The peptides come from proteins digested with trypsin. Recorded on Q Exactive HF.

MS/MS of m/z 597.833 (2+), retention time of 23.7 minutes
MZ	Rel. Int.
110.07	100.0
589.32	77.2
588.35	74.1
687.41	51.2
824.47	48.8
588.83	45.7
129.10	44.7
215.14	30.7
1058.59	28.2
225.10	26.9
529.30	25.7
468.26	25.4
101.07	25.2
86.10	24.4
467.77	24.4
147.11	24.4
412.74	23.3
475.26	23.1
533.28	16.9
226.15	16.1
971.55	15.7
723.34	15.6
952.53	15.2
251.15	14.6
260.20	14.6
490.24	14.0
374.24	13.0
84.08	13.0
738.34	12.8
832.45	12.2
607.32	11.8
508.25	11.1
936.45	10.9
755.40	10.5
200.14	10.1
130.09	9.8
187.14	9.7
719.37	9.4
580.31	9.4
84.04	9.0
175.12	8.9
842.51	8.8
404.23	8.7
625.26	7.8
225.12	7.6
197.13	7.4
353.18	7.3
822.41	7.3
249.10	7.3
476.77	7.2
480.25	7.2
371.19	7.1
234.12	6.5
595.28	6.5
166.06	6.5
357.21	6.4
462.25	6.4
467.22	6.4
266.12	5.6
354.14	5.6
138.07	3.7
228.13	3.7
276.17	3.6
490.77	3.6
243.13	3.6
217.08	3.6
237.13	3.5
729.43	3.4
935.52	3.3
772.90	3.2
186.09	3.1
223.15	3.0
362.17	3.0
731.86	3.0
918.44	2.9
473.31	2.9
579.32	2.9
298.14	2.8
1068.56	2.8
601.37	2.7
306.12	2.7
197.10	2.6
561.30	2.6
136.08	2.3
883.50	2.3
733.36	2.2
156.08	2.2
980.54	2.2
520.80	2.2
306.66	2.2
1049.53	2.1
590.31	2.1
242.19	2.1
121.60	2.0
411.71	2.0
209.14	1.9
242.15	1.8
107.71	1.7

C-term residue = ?
Arginine, i.e. R.

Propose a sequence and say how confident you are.
EIQHVLAQTR
Probability correct: 99%

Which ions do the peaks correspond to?
110.07: imm. H, 589.32: precursor-NH3²⁺, 588.35: y5, 687.41: y6, 824.47: y7, 588.83: precursor-H2O²⁺, 215.14: a2, 468.26: y8-NH3²⁺, 101.07: imm. Q, 86.10: imm. L/I, 467.77: y8-H2O²⁺, 412.74: y7²⁺, 475.26: y4, 952.53: y8, 490.24: b4-H2O, 607.32: b5, 508.25: b4, 84.04: imm. E-H2O, 175.12: y1, 404.23: y3, 225.12: b2-H2O, 353.18: b3-H2O, 476.77: y8²⁺, 480.25: a4, 371.19: b3, 266.12: int. QH, 276.17: y2, 243.13: b2, 237.13: int. HV, 579.32: a5, 209.14: int. HV-CO, 242.15: int. IQ

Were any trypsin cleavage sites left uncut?
None.

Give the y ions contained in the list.
y1, y2, y3, y4, y5, y6, y7 and y8.